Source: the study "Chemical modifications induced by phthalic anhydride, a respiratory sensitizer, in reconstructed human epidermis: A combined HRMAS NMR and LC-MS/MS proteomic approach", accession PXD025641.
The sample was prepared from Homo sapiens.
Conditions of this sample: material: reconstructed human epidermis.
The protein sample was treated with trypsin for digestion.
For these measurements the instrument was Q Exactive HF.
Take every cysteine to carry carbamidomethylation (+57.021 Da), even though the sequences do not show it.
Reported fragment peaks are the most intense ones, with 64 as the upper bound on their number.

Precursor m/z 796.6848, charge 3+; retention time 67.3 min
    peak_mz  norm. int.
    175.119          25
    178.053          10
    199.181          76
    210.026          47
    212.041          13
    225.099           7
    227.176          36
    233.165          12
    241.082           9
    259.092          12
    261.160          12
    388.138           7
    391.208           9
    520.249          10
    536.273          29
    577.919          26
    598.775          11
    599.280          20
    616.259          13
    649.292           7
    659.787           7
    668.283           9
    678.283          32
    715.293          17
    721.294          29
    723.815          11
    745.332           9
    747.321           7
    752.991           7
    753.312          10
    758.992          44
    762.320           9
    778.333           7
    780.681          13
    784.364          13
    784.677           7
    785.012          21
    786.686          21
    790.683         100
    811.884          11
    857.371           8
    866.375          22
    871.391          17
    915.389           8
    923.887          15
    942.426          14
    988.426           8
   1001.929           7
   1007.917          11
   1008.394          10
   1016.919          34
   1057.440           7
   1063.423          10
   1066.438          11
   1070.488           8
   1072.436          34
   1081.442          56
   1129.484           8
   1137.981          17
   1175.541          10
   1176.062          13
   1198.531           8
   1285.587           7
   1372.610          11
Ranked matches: {"LLEGEDAHLSSQQASGQSYSSR, carrying a potassium ion in place of a proton (+37.956 Da) at an undetermined site": "strong"}
Source protein: Keratin, type I cytoskeletal 16 (KRT16, P08779) | Position in protein: 420-441 | Protein's organism: Homo sapiens
Matched peaks: 175.119 is y1; 199.181 is a2; 227.176 is b2; 599.280 is y5; 659.787 is b12++; 678.283 is y13-NH3++; 715.293 is b13-NH3++; 721.294 is y20+++; 723.815 is b13++; 758.992 is y21+++; 784.364 is y7; 790.683 is p-H2O+++; 811.884 is y15++; 871.391 is y8; 915.389 is y17-NH3++; 923.887 is y17++; 942.426 is y9; 988.426 is y18++; 1007.917 is y19-H2O++; 1008.394 is y19-NH3++; 1016.919 is y19++; 1070.488 is y10; 1072.436 is y20-H2O++; 1081.442 is y20++; 1129.484 is y21-NH3++; 1137.981 is y21++; 1198.531 is y11; 1285.587 is y12; 1372.610 is y13